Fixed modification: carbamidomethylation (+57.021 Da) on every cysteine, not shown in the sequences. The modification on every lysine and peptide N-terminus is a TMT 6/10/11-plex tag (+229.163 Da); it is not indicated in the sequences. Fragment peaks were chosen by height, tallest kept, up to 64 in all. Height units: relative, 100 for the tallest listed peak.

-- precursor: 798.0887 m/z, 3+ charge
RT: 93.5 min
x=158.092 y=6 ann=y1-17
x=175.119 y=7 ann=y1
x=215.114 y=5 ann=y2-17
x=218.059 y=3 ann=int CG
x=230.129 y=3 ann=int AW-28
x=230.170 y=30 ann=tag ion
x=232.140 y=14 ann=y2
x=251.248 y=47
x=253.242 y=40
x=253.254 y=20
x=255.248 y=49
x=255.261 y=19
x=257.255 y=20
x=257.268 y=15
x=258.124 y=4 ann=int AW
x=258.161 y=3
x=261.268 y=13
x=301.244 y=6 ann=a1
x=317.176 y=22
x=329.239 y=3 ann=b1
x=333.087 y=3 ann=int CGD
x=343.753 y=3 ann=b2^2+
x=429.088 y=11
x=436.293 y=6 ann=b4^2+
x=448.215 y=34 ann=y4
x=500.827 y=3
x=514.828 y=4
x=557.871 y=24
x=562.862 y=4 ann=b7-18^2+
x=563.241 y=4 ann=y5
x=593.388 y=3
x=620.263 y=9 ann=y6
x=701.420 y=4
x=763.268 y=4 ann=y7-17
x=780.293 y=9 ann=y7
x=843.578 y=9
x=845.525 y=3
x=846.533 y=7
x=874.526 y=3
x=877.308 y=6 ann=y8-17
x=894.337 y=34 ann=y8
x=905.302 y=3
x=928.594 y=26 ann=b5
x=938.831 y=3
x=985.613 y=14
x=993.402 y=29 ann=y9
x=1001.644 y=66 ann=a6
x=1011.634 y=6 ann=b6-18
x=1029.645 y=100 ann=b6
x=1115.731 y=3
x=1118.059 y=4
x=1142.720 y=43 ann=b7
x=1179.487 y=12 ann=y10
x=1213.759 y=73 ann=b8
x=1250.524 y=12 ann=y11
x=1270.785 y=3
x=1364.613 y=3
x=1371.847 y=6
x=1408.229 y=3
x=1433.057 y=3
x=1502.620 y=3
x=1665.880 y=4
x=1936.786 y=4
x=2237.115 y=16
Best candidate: VKGQGTIAWVNCGDSEGR
Confidence: secure, 99%
Molecular formula: C96[13C]8H168N28[15N]2O32S
Precursor mass error: +3.0 ppm
Matched intensity: 59%
Bonds covered: 15 of 17
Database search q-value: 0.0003
Protein match: Protein disulfide-isomerase A5 (A0A3Q2DAV5)
Position in protein: 81-98
Protein's organism: Cyprinodon variegatus

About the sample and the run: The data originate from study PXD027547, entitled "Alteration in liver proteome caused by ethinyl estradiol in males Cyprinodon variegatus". The sample was taken from Cyprinodon variegatus. Recorded for this sample: run type: fraction series; material: liver; sex: male; TMT mix: 5 ethinyl estradiol 100 ng/L pools and 5 solvent control (DMSO) pools; time: 7 days exposure. The protein sample was treated with trypsin for digestion. Measured on LTQ Orbitrap Elite.